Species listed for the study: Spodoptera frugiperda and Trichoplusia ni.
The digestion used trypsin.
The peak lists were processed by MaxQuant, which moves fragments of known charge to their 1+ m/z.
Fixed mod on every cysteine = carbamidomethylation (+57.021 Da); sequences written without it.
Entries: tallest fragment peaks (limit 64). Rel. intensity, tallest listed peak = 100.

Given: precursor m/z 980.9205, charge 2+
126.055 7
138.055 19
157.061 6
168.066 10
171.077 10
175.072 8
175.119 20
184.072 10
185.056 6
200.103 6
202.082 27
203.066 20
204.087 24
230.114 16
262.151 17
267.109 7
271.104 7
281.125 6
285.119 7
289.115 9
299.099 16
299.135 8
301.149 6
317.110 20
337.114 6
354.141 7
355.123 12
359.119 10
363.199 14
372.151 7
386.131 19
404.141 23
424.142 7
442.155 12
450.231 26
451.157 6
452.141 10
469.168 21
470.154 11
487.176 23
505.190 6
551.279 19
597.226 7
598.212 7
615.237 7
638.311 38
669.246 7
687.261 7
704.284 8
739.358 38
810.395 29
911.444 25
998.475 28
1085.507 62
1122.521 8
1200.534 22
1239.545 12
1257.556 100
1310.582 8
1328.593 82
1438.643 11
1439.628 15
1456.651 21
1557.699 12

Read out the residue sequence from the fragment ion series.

The uncharged mass of the precursor at m/z 980.9205 (2+) is 1959.826 Da.

The y-ion series, read from the C-terminus, with a start of 19.018 (water plus a proton):
y1 175.119: +156.101 = R
y2 262.151: +87.032 = S
y3 363.199: +101.048 = T
y4 450.231: +87.032 = S
y5 551.279: +101.048 = T
y6 638.311: +87.032 = S
y7 739.358: +101.047 = T
y8 810.395: +71.037 = A
y9 911.444: +101.049 = T
y10 998.475: +87.031 = S
y11 1085.507: +87.032 = S
y12 1200.534: +115.027 = D
y13 1257.556: +57.022 = G
y14 1328.593: +71.037 = A
y15 1456.651: +128.058 = Q
y16 1557.699: +101.048 = T
Final y -> MH+: 403.13 = a gap of unknown composition

b ladder (N-terminus first), start = proton (1.007):
b2 203.066: +202.059 = perhaps A + M, or D + S (order unknown)
b3 317.110: +114.044 = N
b4 404.141: +87.031 = S
b5 505.190: +101.049 = T
b7 704.284: +199.094 = perhaps A + Q (order unknown)

From these steps alone: (202.059 Da)NSTQAGDSSTATSTSTSR.

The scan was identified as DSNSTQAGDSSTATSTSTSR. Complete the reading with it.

202.059 Da is DS, whose residues add up to 202.059.
Peptide mass: 1959.825 Da (calculated).

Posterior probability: 99%
Peak annotations:
y1: 175.119
y2: 262.151
y3: 363.199
y4: 450.231
y5: 551.279
y6: 638.311
y7: 739.358
y8: 810.395
y9: 911.444
y10: 998.475
y11: 1085.507
y12: 1200.534
y13: 1257.556
y14: 1328.593
y15: 1456.651
y16: 1557.699
b2: 203.066
b3: 317.110
b4: 404.141
b5: 505.190
b7: 704.284
y13-H2O: 1239.545
y14-H2O: 1310.582
y15-H2O: 1438.643
y15-NH3: 1439.628
b2-H2O: 185.056
b3-H2O: 299.099
b4-H2O: 386.131
b5-H2O: 487.176
b6-H2O: 615.237
b7-NH3: 687.261
a2: 175.072
a3: 289.115
int. SN-H2O: 184.072
int. QA: 200.103
int. SN: 202.082
int. TQ: 230.114
int. TQA: 301.149
int. QAGD: 372.151